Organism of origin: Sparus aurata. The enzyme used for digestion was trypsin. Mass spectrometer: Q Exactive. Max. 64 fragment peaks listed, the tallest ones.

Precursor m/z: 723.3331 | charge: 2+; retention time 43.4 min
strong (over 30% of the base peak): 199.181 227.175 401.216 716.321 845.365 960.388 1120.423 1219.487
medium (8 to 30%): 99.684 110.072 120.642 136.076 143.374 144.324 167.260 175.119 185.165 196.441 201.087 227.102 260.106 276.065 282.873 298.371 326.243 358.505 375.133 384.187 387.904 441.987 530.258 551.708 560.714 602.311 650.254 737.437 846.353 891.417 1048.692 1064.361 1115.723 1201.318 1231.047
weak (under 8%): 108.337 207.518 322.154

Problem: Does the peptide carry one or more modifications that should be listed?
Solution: Affirmative: carbamidomethylation on C4.

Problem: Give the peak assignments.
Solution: y1 at 175.119, y3 at 401.216, y4 at 530.258, y6 at 716.321, y7 at 845.365, y8 at 960.388, y9 at 1120.423, y9^2 at 560.714, y10 at 1219.487, b2 at 227.175, b3 at 326.243, y3-NH3 at 384.187, y9-H2O^2 at 551.708, a2 at 199.181, internal EP at 227.102, internal VC[Carbamidomethyl] at 260.106, internal C[Carbamidomethyl]D at 276.065, internal VC[Carbamidomethyl]D at 375.133

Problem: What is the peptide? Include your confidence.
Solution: LLVC[Carbamidomethyl]DEGEEPER, probability 99%

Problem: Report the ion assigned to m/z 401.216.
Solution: m/z: 401.216 | Ion: y3 | Description: the last 3 residues (PER), charge 1+

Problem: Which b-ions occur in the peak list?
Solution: b2 and b3.

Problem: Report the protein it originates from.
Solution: Gelsolin (GSN, A0A671U3D8), residues 259 to 270.

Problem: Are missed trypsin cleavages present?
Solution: There are none.